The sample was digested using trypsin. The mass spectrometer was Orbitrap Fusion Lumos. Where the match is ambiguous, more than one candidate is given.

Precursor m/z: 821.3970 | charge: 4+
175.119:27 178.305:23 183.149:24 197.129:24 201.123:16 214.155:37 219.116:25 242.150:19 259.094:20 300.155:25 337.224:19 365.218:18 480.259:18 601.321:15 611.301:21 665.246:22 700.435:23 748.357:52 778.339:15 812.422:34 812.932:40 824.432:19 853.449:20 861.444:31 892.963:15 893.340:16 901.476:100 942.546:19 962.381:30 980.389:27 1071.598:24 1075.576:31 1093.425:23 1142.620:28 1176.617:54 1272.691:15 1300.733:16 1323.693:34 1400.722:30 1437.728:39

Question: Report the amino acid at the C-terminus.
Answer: Residue: arginine (R).

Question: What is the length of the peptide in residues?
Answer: Number of residues: 30.

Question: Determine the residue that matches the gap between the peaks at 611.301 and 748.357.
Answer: gap=137.056; residue=histidine (H); residue mass=137.059

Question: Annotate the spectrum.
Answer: 175.119: y1 +R, 480.259: y4 +FAS, 611.301: y5 +M, 748.357: y6 +H, 861.444: y7 +L, 1075.576: y9 +TL, 1176.617: y10 +T, 1323.693: y11 +F, 1437.728: y12 +N, 824.432: y14(2+) +PI, 901.476: y16(2+) +PG, 601.321: y16(3+), 665.246: b6, 778.339: b7 +L, 980.389: b9 +DS, 892.963: y16-NH3(2+), 962.381: b9-H2O, 1093.425: b10-H2O, 219.116: a2, 300.155: int(LAD), 365.218: int(PGPI)

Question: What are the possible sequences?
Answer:
* M[+15.9949]VSDSELDSMLADAPGPINFTTLLHMFASR (very high, 98%)

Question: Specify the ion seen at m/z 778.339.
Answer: The peak at m/z 778.339 is the ion b7, which here means the first 7 residues (MVSDSEL), charge 1+.

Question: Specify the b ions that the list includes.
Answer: b6, b7 and b9.

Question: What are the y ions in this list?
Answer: y1, y4, y5, y6, y7, y9, y10, y11, y12, y14 and y16.

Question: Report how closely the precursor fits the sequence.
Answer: That is an error of +5.5 ppm, since the calculated m/z is 821.3924.